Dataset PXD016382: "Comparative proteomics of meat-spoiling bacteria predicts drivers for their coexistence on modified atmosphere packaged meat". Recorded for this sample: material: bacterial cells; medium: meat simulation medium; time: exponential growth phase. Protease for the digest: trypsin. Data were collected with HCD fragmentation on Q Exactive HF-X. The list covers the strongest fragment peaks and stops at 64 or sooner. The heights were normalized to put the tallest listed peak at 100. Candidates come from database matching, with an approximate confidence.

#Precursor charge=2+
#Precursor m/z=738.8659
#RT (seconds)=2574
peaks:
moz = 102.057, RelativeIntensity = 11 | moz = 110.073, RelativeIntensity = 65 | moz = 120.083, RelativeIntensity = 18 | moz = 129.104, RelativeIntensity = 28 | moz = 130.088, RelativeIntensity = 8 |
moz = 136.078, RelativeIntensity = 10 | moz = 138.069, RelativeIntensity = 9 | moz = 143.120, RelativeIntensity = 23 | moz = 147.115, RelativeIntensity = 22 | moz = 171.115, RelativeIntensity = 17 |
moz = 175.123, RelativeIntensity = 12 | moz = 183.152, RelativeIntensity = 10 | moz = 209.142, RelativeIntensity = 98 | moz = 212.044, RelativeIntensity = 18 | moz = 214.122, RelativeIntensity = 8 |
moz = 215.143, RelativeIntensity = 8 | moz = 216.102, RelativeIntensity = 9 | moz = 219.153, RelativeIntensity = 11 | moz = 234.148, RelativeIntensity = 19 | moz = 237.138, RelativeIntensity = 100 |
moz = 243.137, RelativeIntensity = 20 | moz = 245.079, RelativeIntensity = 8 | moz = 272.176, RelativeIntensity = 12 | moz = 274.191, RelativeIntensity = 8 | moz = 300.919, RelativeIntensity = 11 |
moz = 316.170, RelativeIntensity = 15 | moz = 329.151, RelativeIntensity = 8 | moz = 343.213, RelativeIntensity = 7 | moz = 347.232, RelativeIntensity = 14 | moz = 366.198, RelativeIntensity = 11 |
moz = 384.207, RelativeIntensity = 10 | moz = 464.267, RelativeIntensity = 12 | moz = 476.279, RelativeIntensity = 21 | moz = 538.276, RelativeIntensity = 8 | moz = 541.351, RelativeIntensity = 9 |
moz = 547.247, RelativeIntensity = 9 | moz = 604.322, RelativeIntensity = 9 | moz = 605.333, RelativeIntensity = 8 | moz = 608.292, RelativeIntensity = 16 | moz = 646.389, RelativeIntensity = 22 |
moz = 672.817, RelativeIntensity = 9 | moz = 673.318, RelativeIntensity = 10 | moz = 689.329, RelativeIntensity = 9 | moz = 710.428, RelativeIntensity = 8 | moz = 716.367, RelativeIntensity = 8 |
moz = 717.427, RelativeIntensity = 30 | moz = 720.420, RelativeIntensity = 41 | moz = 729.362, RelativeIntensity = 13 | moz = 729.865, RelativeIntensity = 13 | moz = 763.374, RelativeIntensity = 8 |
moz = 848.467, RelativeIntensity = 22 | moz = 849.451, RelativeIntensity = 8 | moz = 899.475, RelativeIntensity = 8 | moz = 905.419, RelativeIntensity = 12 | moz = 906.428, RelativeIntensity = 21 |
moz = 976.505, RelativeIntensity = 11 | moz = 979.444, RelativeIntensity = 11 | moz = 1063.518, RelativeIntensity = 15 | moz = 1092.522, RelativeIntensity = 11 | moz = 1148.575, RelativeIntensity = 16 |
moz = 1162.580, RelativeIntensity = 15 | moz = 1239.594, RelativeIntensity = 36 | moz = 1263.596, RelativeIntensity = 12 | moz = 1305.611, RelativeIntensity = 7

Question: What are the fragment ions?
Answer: 147.115 = y1, 234.148 = y2, 347.232 = y3, 476.279 = y4, 646.389 = y6, 717.427 = y7, 848.467 = y8, 1148.575 = y11, 1263.596 = y12, 689.329 = y13²⁺, 214.122 = b2, 329.151 = b3, 129.104 = y1-H2O, 130.088 = y1-NH3, 729.865 = parent-H2O²⁺, 102.057 = immonium E

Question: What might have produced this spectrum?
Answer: VNN[Deamidated]GDQMAGIELSK 0.98

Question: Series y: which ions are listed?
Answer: y1, y2, y3, y4, y6, y7, y8, y11, y12 and y13.

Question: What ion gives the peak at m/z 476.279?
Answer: The peak at m/z 476.279 belongs to y4, i.e. the last 4 residues (ELSK), charge 1+.

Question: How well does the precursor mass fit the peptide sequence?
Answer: The m/z should be 738.8536 in theory, so the error is +16.7 ppm.